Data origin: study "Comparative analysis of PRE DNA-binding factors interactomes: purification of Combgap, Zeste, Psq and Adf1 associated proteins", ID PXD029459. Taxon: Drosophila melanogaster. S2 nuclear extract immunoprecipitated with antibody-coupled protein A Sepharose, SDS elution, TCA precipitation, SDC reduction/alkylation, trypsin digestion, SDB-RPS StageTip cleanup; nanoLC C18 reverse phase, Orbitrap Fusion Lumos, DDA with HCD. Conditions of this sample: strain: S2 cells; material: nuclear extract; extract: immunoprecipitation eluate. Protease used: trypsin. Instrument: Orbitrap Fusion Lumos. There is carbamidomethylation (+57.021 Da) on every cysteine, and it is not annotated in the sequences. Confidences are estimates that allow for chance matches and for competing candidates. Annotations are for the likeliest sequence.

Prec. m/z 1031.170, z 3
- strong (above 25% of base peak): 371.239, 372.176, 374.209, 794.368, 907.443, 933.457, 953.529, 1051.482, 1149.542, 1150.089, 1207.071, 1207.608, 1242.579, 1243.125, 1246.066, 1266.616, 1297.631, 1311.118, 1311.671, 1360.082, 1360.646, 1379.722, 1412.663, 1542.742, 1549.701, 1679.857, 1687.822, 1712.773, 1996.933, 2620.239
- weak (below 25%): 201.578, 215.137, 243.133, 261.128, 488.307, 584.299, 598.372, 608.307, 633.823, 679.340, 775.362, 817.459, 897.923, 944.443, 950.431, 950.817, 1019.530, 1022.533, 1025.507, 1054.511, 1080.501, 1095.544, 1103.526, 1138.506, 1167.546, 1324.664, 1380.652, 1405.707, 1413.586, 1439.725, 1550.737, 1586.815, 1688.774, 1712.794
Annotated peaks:
488.307  y4
817.459  y7
1095.544  y9
1297.631  y11
1412.663  y12
1549.701  y13
775.362  y13++
1712.794  y14
1019.530  y17++
1207.071  y20++
1311.118  y22++
1360.646  y23++
907.443  y23+++
243.133  b2
372.176  b3
608.307  b5
679.340  b6
794.368  b7
1167.546  b10
584.299  b10++
1266.616  b11
633.823  b11++
1379.722  b12
1679.857  b14
897.923  b15++
933.457  b16++
1996.933  b17
1080.501  b18++
1246.066  b21++
1149.542  b10-H2O
215.137  a2
1025.507  prec-NH3+++
374.209  internal PYI
Assignment: LEEVHADPYIVIYHDAMYDSEIDLIK (confident, 99%)
Elemental formula: C141H211N31O45S
Monoisotopic mass: 3090.4896 Da
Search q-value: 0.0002
Residues whose order the peaks leave open: L1-E2, P8-Y9, S20-E21, D23-K26